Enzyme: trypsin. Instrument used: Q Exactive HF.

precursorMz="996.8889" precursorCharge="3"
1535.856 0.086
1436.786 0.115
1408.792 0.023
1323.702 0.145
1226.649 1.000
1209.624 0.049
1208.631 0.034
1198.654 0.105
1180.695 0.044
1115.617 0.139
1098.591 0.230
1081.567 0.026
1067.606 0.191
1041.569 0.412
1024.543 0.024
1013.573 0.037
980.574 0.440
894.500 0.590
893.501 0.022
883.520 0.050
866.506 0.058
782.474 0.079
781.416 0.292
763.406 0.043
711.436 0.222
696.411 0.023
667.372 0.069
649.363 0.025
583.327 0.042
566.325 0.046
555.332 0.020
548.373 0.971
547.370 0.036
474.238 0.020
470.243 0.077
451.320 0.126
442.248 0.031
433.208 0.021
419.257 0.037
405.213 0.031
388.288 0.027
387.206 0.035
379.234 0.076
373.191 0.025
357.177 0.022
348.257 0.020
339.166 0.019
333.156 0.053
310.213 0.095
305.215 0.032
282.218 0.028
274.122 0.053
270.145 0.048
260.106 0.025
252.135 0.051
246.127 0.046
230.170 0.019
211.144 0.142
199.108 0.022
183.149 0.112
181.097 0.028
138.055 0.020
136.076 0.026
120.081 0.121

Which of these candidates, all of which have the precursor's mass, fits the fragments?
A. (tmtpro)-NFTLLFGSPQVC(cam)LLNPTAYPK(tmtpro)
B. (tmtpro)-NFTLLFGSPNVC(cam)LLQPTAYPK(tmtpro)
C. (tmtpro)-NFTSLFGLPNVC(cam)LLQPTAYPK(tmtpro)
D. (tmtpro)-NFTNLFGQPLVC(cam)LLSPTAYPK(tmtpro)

(tmtpro)-NFTNLFGQPLVC(cam)LLSPTAYPK(tmtpro), option D. Series b and y, matched ions: 9 for A, 9 for B, 9 for C and 19 for D.

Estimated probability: 99%
Explained peaks: 451.320 is y1+; 548.373 is y2+; 711.436 is y3+; 782.474 is y4+; 883.520 is y5+; 980.574 is y6+; 1067.606 is y7+; 1180.695 is y8+; 419.257 is b1+; 566.325 is b2+; 667.372 is b3+; 781.416 is b4+; 894.500 is b5+; 1041.569 is b6+; 1098.591 is b7+; 1226.649 is b8+; 1323.702 is b9+; 1436.786 is b10+; 1535.856 is b11+; 649.363 is b3-H2O+; 763.406 is b4-H2O+; 1024.543 is b6-NH3+; 1081.567 is b7-NH3+; 1208.631 is b8-H2O+; 1209.624 is b8-NH3+; 866.506 is a5+; 1013.573 is a6+; 1198.654 is a8+; 1408.792 is a10+; 181.097 is int PT-H2O; 183.149 is int PL-CO; 199.108 is int PT; 211.144 is int PL; 246.127 is int C(cam)L-CO; 252.135 is int PTA-H2O; 260.106 is int VC(cam); 270.145 is int PTA; 274.122 is int C(cam)L; 310.213 is int PLV; 333.156 is int FGQ; 357.177 is int SPTA; 373.191 is int LVC(cam); 387.206 is int C(cam)LL; 433.208 is int PTAY; 470.243 is int PLVC(cam); 474.238 is int C(cam)LLS; 583.327 is int PLVC(cam)L; 696.411 is int PLVC(cam)LL; 120.081 is F immonium; 136.076 is Y immonium; 305.215 is tag ion